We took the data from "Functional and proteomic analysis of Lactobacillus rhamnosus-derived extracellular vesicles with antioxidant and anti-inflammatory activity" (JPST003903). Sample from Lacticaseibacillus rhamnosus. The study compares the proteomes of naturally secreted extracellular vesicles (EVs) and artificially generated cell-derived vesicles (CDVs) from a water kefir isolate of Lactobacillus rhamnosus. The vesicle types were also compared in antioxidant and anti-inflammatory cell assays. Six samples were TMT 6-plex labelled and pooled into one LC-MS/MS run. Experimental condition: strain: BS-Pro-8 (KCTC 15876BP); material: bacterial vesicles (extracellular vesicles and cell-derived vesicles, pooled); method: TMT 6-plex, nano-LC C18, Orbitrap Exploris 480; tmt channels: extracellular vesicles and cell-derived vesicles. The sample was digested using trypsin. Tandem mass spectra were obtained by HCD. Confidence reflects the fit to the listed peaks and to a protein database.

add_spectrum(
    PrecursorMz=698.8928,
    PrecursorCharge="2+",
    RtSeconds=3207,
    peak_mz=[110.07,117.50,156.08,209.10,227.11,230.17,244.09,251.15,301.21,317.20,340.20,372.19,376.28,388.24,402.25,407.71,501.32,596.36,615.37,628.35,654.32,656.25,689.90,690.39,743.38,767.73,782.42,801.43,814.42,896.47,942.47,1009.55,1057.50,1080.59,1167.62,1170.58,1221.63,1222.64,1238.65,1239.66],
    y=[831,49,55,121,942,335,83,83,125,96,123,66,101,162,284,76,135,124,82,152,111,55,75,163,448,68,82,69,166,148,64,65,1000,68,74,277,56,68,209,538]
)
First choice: [TMT6plex]-SAINGEGYK[TMT6plex]
P(correct): 99%
Lower-ranked matches: none in contention
Modified residues: a TMT 6/10/11-plex tag on the N-terminus and a TMT 6/10/11-plex tag on K9; Precursor mass error: -3.8 ppm; Cleavages seen: 6 of 8; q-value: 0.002; Observed mass: 1395.771 Da; Residues whose order the peaks leave open: G5-E6, G7-Y8
Peaks accounted for: whole tag 230.17, b1 317.20, y1 376.28, b2 388.24, b3 501.32, y3 596.36, b4 615.37, prec-NH3²⁺ 690.39, y5 782.42, b6 801.43, y6 896.47, y7 1009.55, y8 1080.59